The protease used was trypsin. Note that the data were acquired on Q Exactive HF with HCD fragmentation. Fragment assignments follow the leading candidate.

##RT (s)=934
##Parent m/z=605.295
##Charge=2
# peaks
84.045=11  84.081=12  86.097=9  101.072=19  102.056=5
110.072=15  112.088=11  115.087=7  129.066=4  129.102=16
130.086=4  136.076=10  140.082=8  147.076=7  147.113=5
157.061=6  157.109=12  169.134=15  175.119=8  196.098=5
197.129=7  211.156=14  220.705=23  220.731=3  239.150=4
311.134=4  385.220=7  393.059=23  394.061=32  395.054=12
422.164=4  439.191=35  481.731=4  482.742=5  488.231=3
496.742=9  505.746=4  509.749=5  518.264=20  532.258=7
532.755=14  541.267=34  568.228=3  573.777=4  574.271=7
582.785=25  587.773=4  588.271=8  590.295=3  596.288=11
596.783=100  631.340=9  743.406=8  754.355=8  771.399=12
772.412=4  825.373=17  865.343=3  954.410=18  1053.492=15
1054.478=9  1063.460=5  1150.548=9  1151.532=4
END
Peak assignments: nothing assigned
Interpretation: unassigned